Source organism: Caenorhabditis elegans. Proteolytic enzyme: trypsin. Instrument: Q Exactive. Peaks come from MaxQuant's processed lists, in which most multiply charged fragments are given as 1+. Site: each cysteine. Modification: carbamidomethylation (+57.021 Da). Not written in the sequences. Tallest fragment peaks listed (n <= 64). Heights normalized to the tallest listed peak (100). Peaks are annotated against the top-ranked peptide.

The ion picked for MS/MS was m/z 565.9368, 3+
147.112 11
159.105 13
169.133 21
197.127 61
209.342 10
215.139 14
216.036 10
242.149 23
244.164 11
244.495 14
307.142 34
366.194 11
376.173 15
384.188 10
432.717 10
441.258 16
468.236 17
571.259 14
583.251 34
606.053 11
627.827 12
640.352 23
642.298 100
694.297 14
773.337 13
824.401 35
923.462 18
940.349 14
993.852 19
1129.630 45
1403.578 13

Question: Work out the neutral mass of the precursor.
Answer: 1694.789 Da, obtained as 3 × (m/z − 1.00728).

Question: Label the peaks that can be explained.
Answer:
y1: 147.11
y2: 307.14
y4: 583.25
y6: 824.40
y7: 923.46
b5: 571.26
b6: 642.30
b7: 773.34
int. LQ: 242.15

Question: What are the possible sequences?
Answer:
1) HTFANAMVLQFECK - 99%

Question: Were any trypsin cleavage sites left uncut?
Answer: There are none.

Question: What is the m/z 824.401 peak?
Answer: The peak at m/z 824.401 is assigned to y6, which represents the last 6 residues (LQFECK), charge 1+.

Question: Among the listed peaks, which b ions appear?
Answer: b5, b6 and b7.

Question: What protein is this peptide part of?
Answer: Probable coatomer subunit gamma (copg-1, Q22498), residues 646 to 659.